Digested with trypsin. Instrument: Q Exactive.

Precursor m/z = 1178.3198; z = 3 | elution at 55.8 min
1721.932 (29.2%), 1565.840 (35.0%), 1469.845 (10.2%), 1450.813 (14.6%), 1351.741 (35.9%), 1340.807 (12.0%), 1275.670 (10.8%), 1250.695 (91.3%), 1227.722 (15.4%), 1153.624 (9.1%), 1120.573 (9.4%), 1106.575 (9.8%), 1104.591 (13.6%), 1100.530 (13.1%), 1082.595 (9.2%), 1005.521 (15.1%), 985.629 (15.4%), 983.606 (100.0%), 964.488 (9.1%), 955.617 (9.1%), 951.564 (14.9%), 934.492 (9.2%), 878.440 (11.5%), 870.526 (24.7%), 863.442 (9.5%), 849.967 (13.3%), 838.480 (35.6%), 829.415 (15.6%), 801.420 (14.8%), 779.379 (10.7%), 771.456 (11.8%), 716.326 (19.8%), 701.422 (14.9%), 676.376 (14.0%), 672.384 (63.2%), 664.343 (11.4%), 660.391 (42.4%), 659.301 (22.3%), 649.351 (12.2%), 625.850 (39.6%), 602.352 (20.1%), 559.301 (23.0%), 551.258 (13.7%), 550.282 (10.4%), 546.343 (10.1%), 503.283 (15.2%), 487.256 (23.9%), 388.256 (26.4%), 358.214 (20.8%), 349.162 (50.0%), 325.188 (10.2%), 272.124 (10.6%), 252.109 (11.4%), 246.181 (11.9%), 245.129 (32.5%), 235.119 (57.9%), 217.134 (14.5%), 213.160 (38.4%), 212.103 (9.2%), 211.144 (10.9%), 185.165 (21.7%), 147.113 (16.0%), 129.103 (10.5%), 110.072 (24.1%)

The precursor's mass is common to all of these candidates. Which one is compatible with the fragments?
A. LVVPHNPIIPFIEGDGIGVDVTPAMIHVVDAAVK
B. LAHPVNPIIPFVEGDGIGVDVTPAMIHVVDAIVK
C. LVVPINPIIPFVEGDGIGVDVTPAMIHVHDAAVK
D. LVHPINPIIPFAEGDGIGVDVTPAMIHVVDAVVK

Answer: A, LVVPHNPIIPFIEGDGIGVDVTPAMIHVVDAAVK. For the b and y ions, the match counts are 26 for A, 2 for B, 6 for C and 4 for D.

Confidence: 99%
Peaks accounted for:
immonium H: 110.072
y1-H2O: 129.103
y1: 147.113
a2: 185.165
PI internal: 211.144
NP internal: 212.103
b2: 213.160
PF-CO internal: 217.134
PH internal: 235.119
PF internal: 245.129
y2: 246.181
HN internal: 252.109
GVD internal: 272.124
NPI internal: 325.188
PHN internal: 349.162
IPF internal: 358.214
y4: 388.256
PFIE internal: 487.256
y5: 503.283
b5: 546.343
PAMIH internal: 550.282
PHNPI internal: 559.301
y6: 602.352
y12^2: 625.850
PAMIHV internal: 649.351
PFIEGD internal: 659.301
b6: 660.391
PHNPII internal: 672.384
y13^2: 676.376
y7: 701.422
y8: 838.480
b16^2: 849.967
b8: 870.526
y9: 951.564
a9: 955.617
b9: 983.606
y10: 1082.595
b11: 1227.722
y12: 1250.695
y25^2: 1275.670
b12: 1340.807
y13: 1351.741
y14: 1450.813
b13: 1469.845
y15: 1565.840
y17: 1721.932